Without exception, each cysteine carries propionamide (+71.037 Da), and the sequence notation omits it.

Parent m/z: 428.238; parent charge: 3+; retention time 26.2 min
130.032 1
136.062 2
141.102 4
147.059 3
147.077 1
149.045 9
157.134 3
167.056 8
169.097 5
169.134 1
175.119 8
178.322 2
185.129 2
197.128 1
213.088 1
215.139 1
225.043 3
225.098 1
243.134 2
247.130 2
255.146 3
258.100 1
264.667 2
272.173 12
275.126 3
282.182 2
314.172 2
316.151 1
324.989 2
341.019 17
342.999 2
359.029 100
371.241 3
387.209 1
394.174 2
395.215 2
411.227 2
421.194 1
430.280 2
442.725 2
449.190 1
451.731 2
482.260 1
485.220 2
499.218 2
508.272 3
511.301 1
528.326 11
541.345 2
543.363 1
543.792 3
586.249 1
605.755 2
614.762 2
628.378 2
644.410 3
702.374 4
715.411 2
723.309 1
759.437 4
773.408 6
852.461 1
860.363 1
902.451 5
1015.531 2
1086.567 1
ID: VPALEACPQKR (confidence 99%)
Modified residues: only the fixed ones
Chemical formula: C55H95N17O16S
Theoretical neutral mass: 1281.6863 Da
Share of listed intensity explained: 19%
Bonds covered: 8 of 10
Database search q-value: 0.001
Specificity: one end was not made by the enzyme
Explained peaks: 169.134 is a2; 175.119 is y1; 197.128 is b2; 264.667 is y4^2; 387.209 is y6^2; 395.215 is y10^3; 442.725 is y7-18^2; 451.731 is y7^2; 508.272 is y8^2; 511.301 is y4-17; 528.326 is y4; 543.792 is y9^2; 702.374 is y5; 773.408 is y6; 902.451 is y7; 1015.531 is y8; 1086.567 is y9

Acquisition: Sample conditions: organism: Arabidopsis thaliana; material: recombinant DMC1 protein purified from Escherichia coli; treatment: in vitro ubiquitination assay. Digestion was done with trypsin. The instrument was Orbitrap Fusion Lumos.